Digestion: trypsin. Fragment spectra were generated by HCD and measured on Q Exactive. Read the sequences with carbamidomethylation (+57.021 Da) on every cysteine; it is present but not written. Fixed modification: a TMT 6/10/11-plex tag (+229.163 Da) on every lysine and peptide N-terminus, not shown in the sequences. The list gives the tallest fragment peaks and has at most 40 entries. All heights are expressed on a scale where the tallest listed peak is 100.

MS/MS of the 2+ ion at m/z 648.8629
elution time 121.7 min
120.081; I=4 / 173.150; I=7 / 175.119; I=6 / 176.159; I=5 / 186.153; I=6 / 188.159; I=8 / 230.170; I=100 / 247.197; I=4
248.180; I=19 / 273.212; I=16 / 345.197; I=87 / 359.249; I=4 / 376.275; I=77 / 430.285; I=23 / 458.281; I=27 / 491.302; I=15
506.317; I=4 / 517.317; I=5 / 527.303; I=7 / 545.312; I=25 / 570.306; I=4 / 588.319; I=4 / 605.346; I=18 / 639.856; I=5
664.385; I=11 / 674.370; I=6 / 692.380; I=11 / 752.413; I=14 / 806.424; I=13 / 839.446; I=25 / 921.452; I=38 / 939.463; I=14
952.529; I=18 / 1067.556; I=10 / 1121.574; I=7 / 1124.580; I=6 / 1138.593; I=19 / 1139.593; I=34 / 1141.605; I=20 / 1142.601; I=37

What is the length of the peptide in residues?
Length: 7 residues.

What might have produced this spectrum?
- N(+0.98)ISFNDK: 99%

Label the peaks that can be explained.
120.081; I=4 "imm(F)" / 173.150; I=7 "unassigned" / 175.119; I=6 "unassigned" / 176.159; I=5 "unassigned" / 186.153; I=6 "unassigned" / 188.159; I=8 "unassigned" / 230.170; I=100 "whole tag" / 247.197; I=4 "unassigned"
248.180; I=19 "unassigned" / 273.212; I=16 "unassigned" / 345.197; I=87 "b1" / 359.249; I=4 "y1-NH3" / 376.275; I=77 "y1" / 430.285; I=23 "a2" / 458.281; I=27 "b2" / 491.302; I=15 "y2"
506.317; I=4 "unassigned" / 517.317; I=5 "a3" / 527.303; I=7 "b3-H2O" / 545.312; I=25 "b3" / 570.306; I=4 "unassigned" / 588.319; I=4 "y3-NH3" / 605.346; I=18 "y3" / 639.856; I=5 "precursor-H2O++"
664.385; I=11 "a4" / 674.370; I=6 "b4-H2O" / 692.380; I=11 "b4" / 752.413; I=14 "y4" / 806.424; I=13 "b5" / 839.446; I=25 "y5" / 921.452; I=38 "b6" / 939.463; I=14 "unassigned"
952.529; I=18 "y6" / 1067.556; I=10 "unassigned" / 1121.574; I=7 "unassigned" / 1124.580; I=6 "unassigned" / 1138.593; I=19 "unassigned" / 1139.593; I=34 "unassigned" / 1141.605; I=20 "unassigned" / 1142.601; I=37 "unassigned"

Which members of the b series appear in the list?
b1, b2, b3, b4, b5 and b6.

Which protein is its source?
Moesin (MSN, P26038), residues 247 to 253; number of other genes with the same peptide: 2.